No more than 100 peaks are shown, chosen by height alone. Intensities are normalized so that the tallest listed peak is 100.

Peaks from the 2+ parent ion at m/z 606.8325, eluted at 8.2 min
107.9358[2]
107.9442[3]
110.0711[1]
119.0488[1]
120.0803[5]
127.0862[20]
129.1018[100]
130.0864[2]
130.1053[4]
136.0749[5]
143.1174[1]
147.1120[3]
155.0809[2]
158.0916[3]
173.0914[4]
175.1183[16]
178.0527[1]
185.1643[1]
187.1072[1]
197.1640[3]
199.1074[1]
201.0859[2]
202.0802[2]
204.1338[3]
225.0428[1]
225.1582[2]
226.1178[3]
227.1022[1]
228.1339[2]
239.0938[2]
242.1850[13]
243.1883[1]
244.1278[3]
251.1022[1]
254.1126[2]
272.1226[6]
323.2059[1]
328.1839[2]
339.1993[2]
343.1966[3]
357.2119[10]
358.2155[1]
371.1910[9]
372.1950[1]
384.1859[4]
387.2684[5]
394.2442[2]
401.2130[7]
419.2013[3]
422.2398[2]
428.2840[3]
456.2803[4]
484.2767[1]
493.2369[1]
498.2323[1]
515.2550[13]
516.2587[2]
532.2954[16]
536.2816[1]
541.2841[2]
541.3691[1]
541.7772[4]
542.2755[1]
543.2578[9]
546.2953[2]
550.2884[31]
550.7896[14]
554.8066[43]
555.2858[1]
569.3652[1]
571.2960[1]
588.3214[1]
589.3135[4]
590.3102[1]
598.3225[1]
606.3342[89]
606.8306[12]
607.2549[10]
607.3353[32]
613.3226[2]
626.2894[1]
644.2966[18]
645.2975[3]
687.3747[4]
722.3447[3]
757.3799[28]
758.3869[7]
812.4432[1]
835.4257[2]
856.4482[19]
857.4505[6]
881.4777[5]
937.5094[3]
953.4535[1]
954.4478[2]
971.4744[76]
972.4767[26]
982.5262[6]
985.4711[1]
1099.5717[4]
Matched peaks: 175.1183 y1+ | 401.2130 y3+ | 515.2550 y4+ | 644.2966 y5+ | 757.3799 y6+ | 856.4482 y7+ | 971.4744 y8+ | 1099.5717 y9+ | 550.2884 y9++ | 242.1850 b2+ | 357.2119 b3+ | 456.2803 b4+ | 569.3652 b5+ | 812.4432 b7+ | 158.0916 y1-NH3+ | 384.1859 y3-NH3+ | 498.2323 y4-NH3+ | 626.2894 y5-H2O+ | 954.4478 y8-NH3+ | 541.2841 y9-H2O++ | 541.7772 y9-NH3++ | 225.1582 b2-NH3+ | 339.1993 b3-H2O+ | 428.2840 a4+ | 541.3691 a5+ | 598.3225 p-NH3++ | 606.8306 p++ | 199.1074 internal-PE-CO | 227.1022 internal-PE | 244.1278 internal-KD | 328.1839 internal-DVL | 343.1966 internal-KDV | 243.1883 b2+ isotope | 358.2155 b3+ isotope | 516.2587 y4+ isotope | 542.2755 y9-NH3++ isotope | 550.7896 y9++ isotope | 645.2975 y5+ isotope | 758.3869 y6+ isotope | 857.4505 y7+ isotope | 972.4767 y8+ isotope
Plausible peptides:
* IKDVLENPER: 0.99
Modifications: none
Molecular formula: C52H89N15O18
Share of listed intensity explained: 44%
Backbone bonds with an ion: 8 of 9
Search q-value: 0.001
Species: Dictyostelium discoideum
Measured neutral mass: 1211.650 Da

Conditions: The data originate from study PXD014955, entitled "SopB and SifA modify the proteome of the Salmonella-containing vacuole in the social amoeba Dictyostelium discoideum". The study's record names Dictyostelium discoideum and Salmonella enterica subsp. enterica serovar Typhimurium str. 14028S. The sample: fraction: gel slice 6. The sample was digested using trypsin. Tandem mass spectra were obtained on Q Exactive by means of HCD fragmentation.